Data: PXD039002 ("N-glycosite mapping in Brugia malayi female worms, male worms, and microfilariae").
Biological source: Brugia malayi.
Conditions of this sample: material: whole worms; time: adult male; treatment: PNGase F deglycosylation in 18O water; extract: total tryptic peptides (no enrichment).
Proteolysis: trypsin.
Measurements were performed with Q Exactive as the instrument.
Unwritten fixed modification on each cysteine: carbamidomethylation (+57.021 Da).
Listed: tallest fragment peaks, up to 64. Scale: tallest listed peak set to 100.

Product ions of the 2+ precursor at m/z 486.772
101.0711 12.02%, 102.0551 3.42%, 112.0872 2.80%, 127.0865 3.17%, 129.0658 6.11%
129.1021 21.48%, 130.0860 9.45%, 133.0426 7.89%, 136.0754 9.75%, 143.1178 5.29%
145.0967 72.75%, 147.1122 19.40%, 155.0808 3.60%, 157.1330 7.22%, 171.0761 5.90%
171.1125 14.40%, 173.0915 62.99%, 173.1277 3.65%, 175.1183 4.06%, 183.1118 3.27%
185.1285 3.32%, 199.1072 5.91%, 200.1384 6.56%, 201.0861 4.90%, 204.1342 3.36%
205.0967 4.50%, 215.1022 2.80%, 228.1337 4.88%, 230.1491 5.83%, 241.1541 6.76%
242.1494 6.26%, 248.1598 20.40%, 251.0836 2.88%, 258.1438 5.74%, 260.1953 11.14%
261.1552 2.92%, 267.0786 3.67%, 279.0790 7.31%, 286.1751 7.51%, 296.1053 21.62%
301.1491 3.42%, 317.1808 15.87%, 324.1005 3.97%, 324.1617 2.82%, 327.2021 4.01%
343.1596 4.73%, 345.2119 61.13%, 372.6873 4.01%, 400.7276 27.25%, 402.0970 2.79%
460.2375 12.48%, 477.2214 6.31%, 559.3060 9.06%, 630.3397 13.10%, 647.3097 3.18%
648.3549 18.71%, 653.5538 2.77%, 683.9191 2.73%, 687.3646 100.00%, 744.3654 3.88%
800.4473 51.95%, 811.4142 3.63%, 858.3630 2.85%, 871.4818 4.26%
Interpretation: TAIGAVDPTK
Confidence: 99%
Molecular formula: C42H73N11O15
Matched intensity: 74%
Bonds covered: 9 of 9
Observed mass: 971.529 Da
Residues whose order the peaks leave open: none
Peak assignments: 101.0711 is GA-CO internal, 129.0658 is GA internal, 129.1021 is y1-H2O+, 130.0860 is y1-NH3+, 143.1178 is IG-CO internal, 145.0967 is a2+, 147.1122 is y1+, 155.0808 is b2-H2O+, 157.1330 is AI-CO internal, 171.1125 is IG internal, 173.0915 is b2+, 185.1285 is AI internal, 199.1072 is PT internal, 215.1022 is VD internal, 228.1337 is GAV internal, 230.1491 is y2-H2O+, 242.1494 is AIG internal, 248.1598 is y2+, 286.1751 is b3+, 327.2021 is y3-H2O+, 343.1596 is GAVD internal, 345.2119 is y3+, 400.7276 is y8++, 460.2375 is y4+, 559.3060 is y5+, 630.3397 is y6+, 687.3646 is y7+, 800.4473 is y8+, 871.4818 is y9+